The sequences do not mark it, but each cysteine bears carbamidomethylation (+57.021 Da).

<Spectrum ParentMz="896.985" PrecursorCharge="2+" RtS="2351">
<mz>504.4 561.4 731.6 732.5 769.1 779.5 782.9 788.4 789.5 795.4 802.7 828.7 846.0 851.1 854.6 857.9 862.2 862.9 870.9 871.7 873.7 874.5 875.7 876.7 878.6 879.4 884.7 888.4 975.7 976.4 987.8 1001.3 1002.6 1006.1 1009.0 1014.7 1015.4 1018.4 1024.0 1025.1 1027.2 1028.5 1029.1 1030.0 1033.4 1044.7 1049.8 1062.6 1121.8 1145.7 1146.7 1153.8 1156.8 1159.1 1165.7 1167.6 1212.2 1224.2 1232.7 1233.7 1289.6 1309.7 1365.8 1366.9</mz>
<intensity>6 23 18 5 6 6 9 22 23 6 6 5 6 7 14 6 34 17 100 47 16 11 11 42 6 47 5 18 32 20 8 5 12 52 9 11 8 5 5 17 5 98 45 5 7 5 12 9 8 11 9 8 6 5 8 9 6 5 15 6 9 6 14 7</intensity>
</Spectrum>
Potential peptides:
  SGIGIGYMLLGGIGDTIR | 90%
Modifications: none
Molecular formula: C79H133N21O24S
Matched intensity: 18%
Bonds covered: 7 of 17
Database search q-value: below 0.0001
Protein match: 4-hydroxy-3-methylbut-2-en-1-yl diphosphate synthase (flavodoxin) (ispG, A0AAC9QVH3)
Location: 216-233
Species: Eubacterium limosum
Neutral mass: 1791.955 Da
Residues whose order the peaks leave open: S1-I5, G6-Y7, G12-I13, D15-R18
Assignments: y5 = 561.4 | y8 = 788.4 | y7 = 731.6 | p-H2O²⁺ = 888.4 | b13 = 1232.7 | y13 = 1365.8 | y10 = 1014.7 | y11 = 1145.7 | y11 13C = 1146.7 | b11 = 1062.6 | y13 13C = 1366.9 | y4 = 504.4 | b8 = 779.5 | b13 13C = 1233.7 | b11-H2O = 1044.7 | y7 13C = 732.5

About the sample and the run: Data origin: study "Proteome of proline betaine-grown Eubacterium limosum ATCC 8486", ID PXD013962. organism=Eubacterium limosum. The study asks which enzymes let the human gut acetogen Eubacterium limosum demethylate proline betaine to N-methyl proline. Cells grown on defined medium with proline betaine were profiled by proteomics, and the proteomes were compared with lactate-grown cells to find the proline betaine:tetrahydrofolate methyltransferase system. The sample: strain: ATCC 8486; material: cells; medium: defined medium with 50 mM proline betaine; treatment: growth substrate proline betaine. Protease used: trypsin. The measurements were made on Orbitrap Fusion. Fragment masses are of low resolution, good to about 0.5 m/z.